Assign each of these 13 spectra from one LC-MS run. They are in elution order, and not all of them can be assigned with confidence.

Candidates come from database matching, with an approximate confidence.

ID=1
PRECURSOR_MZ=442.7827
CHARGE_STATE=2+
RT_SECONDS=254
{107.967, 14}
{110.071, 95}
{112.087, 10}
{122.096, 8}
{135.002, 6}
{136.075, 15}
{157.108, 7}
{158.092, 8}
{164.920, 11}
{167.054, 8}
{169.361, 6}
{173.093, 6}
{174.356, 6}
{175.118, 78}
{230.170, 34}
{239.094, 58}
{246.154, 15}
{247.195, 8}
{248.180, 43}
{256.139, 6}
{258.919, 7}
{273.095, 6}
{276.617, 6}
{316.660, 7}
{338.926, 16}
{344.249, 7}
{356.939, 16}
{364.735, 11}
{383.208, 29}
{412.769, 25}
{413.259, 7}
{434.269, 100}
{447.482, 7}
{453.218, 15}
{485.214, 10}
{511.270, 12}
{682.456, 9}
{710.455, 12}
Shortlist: none found

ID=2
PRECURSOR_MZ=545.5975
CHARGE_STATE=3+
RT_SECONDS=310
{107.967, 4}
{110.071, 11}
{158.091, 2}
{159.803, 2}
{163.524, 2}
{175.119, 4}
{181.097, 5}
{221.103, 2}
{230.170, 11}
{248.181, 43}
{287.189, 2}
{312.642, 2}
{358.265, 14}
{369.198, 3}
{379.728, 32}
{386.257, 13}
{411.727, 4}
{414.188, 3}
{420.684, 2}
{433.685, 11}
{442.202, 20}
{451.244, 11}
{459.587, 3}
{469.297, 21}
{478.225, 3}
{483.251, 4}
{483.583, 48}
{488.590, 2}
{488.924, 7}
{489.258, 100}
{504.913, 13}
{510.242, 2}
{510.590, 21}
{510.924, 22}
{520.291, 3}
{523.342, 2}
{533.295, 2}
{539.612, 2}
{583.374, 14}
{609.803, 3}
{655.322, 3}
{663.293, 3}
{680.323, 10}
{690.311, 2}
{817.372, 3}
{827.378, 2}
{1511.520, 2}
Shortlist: unknown

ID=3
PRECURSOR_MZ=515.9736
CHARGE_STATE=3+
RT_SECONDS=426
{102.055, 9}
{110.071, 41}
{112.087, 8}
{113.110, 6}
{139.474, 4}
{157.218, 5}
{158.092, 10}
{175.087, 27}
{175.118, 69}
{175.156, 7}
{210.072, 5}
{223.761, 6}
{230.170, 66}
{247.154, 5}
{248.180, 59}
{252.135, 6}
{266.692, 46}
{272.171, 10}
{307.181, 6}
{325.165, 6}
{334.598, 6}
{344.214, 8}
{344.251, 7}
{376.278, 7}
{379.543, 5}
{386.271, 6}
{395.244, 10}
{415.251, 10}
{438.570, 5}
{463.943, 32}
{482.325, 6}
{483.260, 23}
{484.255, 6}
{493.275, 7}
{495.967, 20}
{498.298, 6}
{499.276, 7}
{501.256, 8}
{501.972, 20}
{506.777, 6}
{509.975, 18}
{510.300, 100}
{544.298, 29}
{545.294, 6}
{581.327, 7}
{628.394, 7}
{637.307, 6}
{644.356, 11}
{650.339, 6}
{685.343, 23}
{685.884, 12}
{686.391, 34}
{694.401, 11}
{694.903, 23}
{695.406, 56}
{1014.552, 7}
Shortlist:
1. (tmt)-RLEEQEK(tmt)R, uncertain, 40%
Fragment assignments:
- 102.055: imm. E
- 112.087: imm. R-NH3
- 158.092: y1-NH3
- 175.118: y1
- 230.170: intact tag
- 266.692: y2^2+
- 386.271: b1
- 395.244: y4^2+
- 482.325: b2-NH3
- 509.975: precursor-H2O^3+
- 510.300: precursor-NH3^3+
- 628.394: b3
- 686.391: b7^2+
- 1014.552: b6

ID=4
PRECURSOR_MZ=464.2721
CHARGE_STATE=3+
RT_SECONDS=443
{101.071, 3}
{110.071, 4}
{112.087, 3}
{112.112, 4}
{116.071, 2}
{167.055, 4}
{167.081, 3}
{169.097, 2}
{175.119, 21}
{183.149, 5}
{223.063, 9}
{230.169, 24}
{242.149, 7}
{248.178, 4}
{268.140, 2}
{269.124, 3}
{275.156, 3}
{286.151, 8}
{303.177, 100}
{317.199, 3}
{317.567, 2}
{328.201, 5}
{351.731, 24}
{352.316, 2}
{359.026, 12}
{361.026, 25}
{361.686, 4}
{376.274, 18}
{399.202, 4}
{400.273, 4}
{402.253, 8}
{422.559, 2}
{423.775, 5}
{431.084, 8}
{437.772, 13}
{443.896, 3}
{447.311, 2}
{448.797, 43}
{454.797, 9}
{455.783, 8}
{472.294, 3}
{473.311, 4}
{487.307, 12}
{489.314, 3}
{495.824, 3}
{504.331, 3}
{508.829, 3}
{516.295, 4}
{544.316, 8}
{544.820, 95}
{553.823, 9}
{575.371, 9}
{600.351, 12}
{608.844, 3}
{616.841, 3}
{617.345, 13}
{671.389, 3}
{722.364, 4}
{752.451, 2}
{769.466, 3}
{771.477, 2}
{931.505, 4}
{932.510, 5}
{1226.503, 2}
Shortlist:
1. (tmt)-K(tmt)DTAVDQR, favoured, 80%
Fragment assignments:
- 101.071: imm. Q
- 112.087: imm. R-NH3
- 175.119: y1
- 230.169: intact tag
- 286.151: y2-NH3
- 303.177: y2
- 351.731: b2^2+
- 402.253: b3^2+
- 437.772: b4^2+
- 487.307: b5^2+
- 544.820: b6^2+
- 608.844: b7^2+

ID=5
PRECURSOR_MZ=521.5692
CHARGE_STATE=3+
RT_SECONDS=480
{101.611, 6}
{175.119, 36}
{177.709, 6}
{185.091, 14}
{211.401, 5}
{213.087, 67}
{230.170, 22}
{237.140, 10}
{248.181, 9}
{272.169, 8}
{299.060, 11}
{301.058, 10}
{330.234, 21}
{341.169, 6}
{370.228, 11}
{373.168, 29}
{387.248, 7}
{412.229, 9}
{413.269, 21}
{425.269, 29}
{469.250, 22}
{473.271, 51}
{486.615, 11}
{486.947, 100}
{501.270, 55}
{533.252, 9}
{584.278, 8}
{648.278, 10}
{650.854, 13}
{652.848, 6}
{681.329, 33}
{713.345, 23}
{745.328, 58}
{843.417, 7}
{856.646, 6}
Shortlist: unknown

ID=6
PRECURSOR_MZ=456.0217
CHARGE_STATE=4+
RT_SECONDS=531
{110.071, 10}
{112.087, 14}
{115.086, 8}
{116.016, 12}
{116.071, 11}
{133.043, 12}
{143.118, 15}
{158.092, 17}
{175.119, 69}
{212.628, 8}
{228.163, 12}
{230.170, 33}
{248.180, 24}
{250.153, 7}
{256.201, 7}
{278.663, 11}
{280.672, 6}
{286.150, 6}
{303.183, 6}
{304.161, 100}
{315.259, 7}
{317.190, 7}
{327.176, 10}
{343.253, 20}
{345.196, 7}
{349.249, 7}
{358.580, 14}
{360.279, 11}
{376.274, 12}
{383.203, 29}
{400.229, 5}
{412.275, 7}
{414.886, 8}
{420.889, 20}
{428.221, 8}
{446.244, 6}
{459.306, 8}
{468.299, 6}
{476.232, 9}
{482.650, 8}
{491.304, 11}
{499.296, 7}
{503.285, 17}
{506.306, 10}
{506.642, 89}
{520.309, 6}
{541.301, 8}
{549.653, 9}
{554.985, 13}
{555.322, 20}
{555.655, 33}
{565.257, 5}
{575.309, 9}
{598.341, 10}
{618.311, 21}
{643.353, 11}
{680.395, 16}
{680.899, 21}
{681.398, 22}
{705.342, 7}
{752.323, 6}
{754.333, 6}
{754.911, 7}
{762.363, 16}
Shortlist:
1. (tmt)-K(tmt)K(tmt)EISEDER, outside chance, 25%
Fragment assignments:
- 112.087: imm. R-NH3
- 158.092: y1-NH3
- 175.119: y1
- 230.170: intact tag
- 286.150: y2-H2O
- 304.161: y2
- 358.580: b3^3+
- 468.299: b6^3+
- 506.642: b7^3+
- 549.653: b8^3+

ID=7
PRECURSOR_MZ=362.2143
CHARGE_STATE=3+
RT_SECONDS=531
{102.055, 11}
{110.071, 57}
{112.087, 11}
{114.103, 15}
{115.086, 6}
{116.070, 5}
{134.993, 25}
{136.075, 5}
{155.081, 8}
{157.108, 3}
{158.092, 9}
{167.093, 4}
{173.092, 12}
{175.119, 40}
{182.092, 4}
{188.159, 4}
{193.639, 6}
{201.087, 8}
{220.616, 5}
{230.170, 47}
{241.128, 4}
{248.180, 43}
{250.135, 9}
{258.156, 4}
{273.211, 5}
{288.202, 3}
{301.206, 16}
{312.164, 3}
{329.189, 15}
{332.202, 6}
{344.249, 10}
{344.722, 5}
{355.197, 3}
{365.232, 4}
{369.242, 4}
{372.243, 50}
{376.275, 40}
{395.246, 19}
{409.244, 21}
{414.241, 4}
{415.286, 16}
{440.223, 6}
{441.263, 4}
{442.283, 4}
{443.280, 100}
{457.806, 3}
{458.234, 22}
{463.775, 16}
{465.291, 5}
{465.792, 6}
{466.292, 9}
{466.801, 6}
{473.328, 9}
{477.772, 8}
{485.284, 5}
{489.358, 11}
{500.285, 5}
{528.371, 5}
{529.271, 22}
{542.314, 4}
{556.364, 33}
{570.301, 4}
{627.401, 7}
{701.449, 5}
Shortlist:
1. (tmt)-AAAAADPLR, uncertain, 60%
Fragment assignments:
- 112.087: imm. R-NH3
- 157.108: y1-H2O
- 158.092: y1-NH3
- 175.119: y1
- 230.170: intact tag
- 273.211: a1
- 288.202: y2
- 301.206: b1
- 344.249: a2
- 372.243: b2
- 415.286: a3
- 443.280: b3
- 500.285: y4

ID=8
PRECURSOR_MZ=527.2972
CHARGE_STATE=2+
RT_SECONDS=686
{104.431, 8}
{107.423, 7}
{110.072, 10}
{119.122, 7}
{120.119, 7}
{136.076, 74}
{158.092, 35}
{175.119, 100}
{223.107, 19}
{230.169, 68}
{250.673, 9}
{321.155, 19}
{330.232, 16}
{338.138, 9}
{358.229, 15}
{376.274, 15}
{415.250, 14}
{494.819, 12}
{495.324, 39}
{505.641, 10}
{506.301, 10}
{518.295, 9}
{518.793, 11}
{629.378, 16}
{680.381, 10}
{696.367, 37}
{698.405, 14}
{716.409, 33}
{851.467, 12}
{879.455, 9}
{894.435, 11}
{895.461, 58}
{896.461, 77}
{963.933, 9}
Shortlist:
1. (tmt)-QGITSYR, favoured, 80%
Fragment assignments:
- 136.076: imm. Y
- 158.092: y1-NH3
- 175.119: y1
- 230.169: intact tag
- 321.155: y2-NH3
- 330.232: a1
- 358.229: b1
- 415.250: b2
- 518.295: precursor-H2O^2+
- 518.793: precursor-NH3^2+
- 629.378: b4
- 696.367: y6
- 698.405: b5-H2O
- 716.409: b5

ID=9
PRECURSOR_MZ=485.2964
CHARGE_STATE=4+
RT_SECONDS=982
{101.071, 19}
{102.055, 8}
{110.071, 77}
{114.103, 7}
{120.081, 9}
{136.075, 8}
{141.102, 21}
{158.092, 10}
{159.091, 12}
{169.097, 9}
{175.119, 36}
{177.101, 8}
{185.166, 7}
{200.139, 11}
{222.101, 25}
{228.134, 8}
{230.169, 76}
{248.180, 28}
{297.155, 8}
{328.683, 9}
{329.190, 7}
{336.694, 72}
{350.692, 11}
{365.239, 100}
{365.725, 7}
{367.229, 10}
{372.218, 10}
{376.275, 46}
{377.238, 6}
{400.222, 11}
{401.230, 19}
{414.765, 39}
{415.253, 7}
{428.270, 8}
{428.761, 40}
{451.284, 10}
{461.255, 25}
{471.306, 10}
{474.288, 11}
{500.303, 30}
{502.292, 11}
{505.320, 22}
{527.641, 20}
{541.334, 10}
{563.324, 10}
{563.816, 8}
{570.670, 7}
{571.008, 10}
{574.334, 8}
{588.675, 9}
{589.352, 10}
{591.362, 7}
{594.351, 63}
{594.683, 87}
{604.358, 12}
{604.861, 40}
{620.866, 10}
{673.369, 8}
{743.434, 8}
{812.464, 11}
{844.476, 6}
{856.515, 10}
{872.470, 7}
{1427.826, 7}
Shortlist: unidentified

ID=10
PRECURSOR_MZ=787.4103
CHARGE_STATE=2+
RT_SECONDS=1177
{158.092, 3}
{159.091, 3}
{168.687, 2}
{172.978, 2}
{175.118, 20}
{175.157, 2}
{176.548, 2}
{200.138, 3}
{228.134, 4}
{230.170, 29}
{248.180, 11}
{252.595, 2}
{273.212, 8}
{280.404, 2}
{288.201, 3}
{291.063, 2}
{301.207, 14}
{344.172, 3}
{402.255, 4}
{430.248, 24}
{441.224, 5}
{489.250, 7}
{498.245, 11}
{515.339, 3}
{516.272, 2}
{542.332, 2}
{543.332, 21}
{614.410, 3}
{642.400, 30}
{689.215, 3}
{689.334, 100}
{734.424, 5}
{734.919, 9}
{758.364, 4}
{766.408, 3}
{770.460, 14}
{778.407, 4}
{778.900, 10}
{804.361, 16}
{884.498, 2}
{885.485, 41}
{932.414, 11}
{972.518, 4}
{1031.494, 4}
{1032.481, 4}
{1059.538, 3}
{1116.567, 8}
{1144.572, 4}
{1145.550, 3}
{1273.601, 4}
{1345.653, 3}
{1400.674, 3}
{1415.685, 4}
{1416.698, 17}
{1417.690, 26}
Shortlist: unknown

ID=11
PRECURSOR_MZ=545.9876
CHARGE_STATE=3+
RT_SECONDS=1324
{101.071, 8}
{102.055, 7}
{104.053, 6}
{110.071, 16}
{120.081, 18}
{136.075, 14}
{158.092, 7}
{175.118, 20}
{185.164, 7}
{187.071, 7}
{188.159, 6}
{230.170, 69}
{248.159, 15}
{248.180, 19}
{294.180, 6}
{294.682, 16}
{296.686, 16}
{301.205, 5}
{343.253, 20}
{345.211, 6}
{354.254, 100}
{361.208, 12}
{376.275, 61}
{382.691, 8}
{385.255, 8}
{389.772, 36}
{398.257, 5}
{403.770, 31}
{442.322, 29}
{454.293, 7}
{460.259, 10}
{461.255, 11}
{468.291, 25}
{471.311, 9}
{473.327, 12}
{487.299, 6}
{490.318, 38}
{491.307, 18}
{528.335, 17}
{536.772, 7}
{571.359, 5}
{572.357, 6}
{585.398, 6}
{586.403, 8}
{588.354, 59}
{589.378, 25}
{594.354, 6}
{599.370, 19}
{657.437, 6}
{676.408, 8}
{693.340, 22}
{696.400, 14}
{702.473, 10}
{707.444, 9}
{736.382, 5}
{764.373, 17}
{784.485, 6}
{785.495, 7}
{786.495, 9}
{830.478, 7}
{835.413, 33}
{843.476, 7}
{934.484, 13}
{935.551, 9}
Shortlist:
1. (tmt)-FDSNAAVLVNK(tmt), probable, 95%
Fragment assignments:
- 120.081: imm. F
- 230.170: intact tag
- 376.275: y1
- 490.318: y2
- 572.357: y3-NH3
- 589.378: y3
- 693.340: b4
- 702.473: y4
- 736.382: a5
- 764.373: b5
- 835.413: b6
- 934.484: b7

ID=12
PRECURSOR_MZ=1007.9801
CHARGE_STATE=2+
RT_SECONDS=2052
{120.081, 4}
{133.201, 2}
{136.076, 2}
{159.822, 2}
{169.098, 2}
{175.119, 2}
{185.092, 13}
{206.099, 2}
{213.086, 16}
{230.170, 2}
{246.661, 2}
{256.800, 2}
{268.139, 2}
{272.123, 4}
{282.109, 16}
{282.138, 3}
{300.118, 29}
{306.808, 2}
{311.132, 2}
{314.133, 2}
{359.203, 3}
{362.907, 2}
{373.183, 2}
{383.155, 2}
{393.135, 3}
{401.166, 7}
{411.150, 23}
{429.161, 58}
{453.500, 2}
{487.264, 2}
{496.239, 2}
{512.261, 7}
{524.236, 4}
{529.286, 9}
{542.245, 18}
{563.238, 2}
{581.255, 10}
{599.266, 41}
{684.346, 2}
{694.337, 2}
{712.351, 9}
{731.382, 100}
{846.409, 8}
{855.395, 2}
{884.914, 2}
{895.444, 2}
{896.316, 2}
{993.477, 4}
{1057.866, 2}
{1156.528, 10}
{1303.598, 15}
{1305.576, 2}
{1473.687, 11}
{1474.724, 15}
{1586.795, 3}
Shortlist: unassigned

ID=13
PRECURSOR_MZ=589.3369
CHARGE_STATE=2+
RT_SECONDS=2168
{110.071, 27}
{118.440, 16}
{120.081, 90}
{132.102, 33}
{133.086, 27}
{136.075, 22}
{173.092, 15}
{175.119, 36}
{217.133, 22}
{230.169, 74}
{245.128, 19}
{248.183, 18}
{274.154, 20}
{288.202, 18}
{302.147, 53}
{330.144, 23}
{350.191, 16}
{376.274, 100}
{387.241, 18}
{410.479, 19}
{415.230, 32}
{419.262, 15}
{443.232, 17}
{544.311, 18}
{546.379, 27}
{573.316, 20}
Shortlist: unidentified

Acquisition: Taxonomy: Qipengyuania flava. Recorded for this sample: strain: 21-3; genome: CP032228; material: cells; genotype: wild type; medium: 2216E marine broth in artificial seawater. The digesting enzyme was trypsin. Fragmentation was carried out by HCD, with Q Exactive Plus as the instrument.